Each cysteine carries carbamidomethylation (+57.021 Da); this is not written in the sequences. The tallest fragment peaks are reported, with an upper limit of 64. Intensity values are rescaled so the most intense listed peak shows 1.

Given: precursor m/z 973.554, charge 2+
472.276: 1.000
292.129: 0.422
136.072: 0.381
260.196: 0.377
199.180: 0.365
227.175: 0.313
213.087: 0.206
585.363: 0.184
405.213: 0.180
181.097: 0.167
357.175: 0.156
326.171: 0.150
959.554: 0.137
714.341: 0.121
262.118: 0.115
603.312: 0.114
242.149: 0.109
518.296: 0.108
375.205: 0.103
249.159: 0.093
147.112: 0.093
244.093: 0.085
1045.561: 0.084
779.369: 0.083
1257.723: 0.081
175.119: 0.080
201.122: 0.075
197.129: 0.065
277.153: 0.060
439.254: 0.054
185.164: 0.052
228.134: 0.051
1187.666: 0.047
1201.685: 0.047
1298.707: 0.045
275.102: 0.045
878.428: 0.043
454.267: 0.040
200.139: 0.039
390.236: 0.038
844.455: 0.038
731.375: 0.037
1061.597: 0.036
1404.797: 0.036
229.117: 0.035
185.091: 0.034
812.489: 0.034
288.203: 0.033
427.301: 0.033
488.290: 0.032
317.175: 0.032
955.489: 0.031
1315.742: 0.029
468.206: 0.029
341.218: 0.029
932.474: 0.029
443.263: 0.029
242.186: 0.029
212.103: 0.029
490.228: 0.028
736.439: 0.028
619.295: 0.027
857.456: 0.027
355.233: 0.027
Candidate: IIYQLQDIFNLLPDLK
Match confidence: near certain
Elemental formula: C93H148N20O25
Intensity explained: 72%
Cleavages seen: 10 of 15
Observed mass: 1945.093 Da
Order not shown by the fragments: L5-Q6, D7-I8, N10-L11, P13-D14
Assigned peaks: 147.11 = y(1) | 260.20 = y(2) | 472.28 = y(4) | 585.36 = y(5) | 812.49 = y(7) | 959.55 = y(8) | 1187.67 = y(10) | 227.18 = b(2) | 390.24 = b(3) | 518.30 = b(4) | 242.19 = y(2)-H2O | 454.27 = y(4)-H2O | 1298.71 = y(11)-NH3 | 199.18 = a(2) | 185.09 = int(PD-CO) | 200.14 = int(NL-CO) | 201.12 = int(DI-CO) | 213.09 = int(PD) | 228.13 = int(NL) | 229.12 = int(DI) | 242.15 = int(QL) | 244.09 = int(QD) | 249.16 = int(IY-CO) | 262.12 = int(FN) | 277.15 = int(IY) | 292.13 = int(YQ) | 326.17 = int(LPD) | 341.22 = int(NLL) | 357.18 = int(LQD) | 375.21 = int(IFN) | 405.21 = int(IYQ) | 439.25 = int(LLPD) | 490.23 = int(DIFN)

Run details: The biological source of the sample is Schistosoma mansoni. Conditions of this sample: material: male head; time: adult, 45 days after mouse infection; sex: male. Proteolysis: trypsin.